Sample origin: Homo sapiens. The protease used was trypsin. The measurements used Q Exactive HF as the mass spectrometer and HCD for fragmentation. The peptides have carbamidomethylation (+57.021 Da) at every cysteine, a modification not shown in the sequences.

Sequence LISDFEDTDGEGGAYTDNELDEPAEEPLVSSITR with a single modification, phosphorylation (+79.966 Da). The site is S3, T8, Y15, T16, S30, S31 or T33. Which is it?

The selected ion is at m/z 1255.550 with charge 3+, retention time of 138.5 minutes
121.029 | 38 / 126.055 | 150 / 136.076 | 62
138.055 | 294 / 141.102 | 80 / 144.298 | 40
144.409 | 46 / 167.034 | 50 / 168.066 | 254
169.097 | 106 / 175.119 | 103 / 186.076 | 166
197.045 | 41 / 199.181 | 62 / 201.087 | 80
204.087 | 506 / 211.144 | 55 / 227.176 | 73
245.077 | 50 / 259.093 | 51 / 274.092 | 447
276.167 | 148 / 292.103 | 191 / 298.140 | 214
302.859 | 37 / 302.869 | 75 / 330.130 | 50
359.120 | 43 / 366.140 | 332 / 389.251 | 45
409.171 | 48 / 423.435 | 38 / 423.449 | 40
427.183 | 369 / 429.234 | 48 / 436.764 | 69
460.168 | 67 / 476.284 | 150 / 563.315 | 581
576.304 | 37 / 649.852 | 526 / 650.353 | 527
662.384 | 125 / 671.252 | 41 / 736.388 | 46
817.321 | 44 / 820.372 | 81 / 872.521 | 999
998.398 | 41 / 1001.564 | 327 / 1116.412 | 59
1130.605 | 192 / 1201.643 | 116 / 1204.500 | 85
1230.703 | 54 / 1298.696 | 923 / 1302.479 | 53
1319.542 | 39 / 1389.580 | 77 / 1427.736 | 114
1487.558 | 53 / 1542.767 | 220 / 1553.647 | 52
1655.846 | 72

Placement on T8 fits b4 at 429.234, b5 at 576.304 and b7 at 820.372; placement on S3 does not. Ion evidence (b9 at 1116.412, b11 at 1302.479 and b14 at 1487.558) fits T8, not Y15. There is a fit between b9 at 1116.412, b11 at 1302.479 and b14 at 1487.558 and T8, and none between b9 at 1116.412, b11 at 1302.479 and b14 at 1487.558 and T16. T8 bears the modification, and the peptide is LISDFEDT(ph)DGEGGAYTDNELDEPAEEPLVSSITR.

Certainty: 98%
Assigned peaks:
mz,ion
136.076,Imm-Y
141.102,internal PA-CO
169.097,internal PA
175.119,y1
199.181,a2
201.087,internal AE
211.144,internal PL
227.176,b2
245.077,internal ED
259.093,internal EE
276.167,y2
298.140,internal EPA
330.130,internal AEE
359.120,internal DNE
389.251,y3
427.183,internal EPAE
429.234,b4
436.764,y8++
460.168,internal TDNE
476.284,y4
563.315,y5
576.304,b5
649.852,y12++
650.353,y12++ isotope
662.384,y6
820.372,b7
872.521,y8
1001.564,y9
1116.412,b9
1130.605,y10
1201.643,y11
1204.500,b11-H3PO4
1298.696,y12
1302.479,b11
1389.580,b14-H3PO4
1427.736,y13
1487.558,b14
1542.767,y14
1655.846,y15